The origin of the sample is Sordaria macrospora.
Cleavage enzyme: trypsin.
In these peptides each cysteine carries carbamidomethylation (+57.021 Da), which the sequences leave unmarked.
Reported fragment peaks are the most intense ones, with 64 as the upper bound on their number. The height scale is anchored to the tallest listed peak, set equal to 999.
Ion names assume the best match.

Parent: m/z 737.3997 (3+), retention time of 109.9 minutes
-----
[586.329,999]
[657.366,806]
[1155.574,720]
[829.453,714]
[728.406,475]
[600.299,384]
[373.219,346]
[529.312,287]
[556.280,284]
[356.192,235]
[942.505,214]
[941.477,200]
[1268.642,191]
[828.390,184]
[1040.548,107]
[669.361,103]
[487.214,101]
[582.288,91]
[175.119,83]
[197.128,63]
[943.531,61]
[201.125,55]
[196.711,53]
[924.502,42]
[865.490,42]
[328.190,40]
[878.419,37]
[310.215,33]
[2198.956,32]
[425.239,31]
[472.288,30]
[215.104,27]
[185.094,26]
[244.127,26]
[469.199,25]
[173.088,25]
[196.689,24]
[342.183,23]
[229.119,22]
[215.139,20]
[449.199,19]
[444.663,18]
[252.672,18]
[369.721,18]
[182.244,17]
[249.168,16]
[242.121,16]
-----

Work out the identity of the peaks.
mz,ion
175.119,y1 +R
373.219,y3 +PT
472.288,y4 +V
529.312,y5 +G
586.329,y6 +G
657.366,y7 +A
728.406,y8 +A
829.453,y9 +T
185.094,b2 +SP
487.214,b5 +SSQ
600.299,b6 +L
828.390,b8 +PM
941.477,b9 +L
1040.548,b10 +V
1155.574,b11 +D
1268.642,b12 +L
356.192,y3-NH3
469.199,b5-H2O
582.288,b6-H2O
244.127,a3
197.128,int VP
201.125,int DL-CO
215.104,int VD
215.139,int LT
229.119,int DL
342.183,int LPM
556.280,int PMLVD
669.361,int PMLVDL

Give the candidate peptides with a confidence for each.
#1 SPSSQLPMLVDLLTAAGGVPTR (secure, 99%)

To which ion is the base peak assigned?
m/z 586.329 corresponds to y6, i.e. the last 6 residues (GGVPTR), charge 1+.

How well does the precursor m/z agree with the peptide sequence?
With a calculated m/z of 737.3998, the error comes to -0.2 ppm.

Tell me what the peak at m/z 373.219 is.
Peak m/z 373.219 -> y3: the last 3 residues (PTR), charge 1+.